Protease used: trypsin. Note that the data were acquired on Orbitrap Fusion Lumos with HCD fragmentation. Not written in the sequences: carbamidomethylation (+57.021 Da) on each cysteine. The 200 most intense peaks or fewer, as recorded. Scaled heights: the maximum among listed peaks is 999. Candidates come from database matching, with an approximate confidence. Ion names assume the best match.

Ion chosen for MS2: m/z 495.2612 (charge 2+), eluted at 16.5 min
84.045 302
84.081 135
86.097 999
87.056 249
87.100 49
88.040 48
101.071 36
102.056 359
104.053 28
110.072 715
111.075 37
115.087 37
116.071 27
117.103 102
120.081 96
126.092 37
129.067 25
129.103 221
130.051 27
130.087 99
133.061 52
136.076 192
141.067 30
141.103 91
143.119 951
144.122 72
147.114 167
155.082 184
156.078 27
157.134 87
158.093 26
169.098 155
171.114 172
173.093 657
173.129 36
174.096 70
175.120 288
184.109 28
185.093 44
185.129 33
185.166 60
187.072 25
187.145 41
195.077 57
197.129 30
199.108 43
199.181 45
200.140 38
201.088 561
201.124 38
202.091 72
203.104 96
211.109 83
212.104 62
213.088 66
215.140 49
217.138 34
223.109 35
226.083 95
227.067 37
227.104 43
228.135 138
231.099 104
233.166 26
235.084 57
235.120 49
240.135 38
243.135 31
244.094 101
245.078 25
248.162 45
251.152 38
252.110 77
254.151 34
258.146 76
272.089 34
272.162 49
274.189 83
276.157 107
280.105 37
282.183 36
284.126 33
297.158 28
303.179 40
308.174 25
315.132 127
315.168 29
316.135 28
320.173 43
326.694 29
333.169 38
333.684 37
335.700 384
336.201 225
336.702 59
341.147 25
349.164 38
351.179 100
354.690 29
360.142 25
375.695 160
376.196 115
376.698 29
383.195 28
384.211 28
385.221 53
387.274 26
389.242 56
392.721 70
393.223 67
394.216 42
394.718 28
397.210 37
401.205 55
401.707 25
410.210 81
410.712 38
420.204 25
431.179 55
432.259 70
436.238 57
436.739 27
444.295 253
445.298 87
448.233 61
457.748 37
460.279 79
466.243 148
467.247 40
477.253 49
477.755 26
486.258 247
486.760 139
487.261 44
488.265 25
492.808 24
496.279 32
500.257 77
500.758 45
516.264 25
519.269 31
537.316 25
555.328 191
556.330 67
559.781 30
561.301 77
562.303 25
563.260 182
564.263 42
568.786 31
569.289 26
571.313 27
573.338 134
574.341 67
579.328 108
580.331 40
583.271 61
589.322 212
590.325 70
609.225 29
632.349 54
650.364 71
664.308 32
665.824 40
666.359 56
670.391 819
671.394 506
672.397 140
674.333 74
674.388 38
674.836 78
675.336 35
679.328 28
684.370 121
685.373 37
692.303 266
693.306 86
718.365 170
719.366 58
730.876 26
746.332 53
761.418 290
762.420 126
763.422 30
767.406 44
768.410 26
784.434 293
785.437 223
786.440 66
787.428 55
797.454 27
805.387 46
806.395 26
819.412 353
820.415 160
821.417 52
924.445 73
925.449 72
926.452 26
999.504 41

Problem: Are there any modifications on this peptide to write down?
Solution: No, there is none to report.

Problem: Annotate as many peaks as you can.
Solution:
ion	m/z
immonium E-18	84.05
immonium K-17	84.08
immonium L/I	86.10
immonium L/I+i	87.10
immonium E	102.06
y1-18	129.10
y1-17	130.09
a2	143.12
a2+i	144.12
y1	147.11
b2	171.11
b3-18	254.15
y2-18	258.15
b3	272.16
y2	276.16
int(TEE)	360.14
b4-18	383.20
y3	389.24
b4	401.21
y7^2	410.21
y7^2+i	410.71
int(TEEA)	431.18
y8-18^2	457.75
y4	460.28
prec-18^2	486.26
prec-18^2+i	486.76
prec-18^2+2i	487.26
y5-18	571.31
b6-18	583.27
y5	589.32
y5+i	590.33
y6	718.37
y6+i	719.37
y7	819.41
y7+i	820.42
y7+2i	821.42

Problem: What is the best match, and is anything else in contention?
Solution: GLTEEAIEK
ID confidence: 0.99

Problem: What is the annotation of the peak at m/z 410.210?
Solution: m/z: 410.210 | Ion: y7^2 | Description: the last 7 residues (TEEAIEK), charge 2+

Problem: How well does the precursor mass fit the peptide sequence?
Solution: From the calculated m/z, 495.2611, an error of +0.2 ppm follows.

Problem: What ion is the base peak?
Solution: The peak at m/z 86.097 is immonium L/I: the immonium ion of leucine or isoleucine.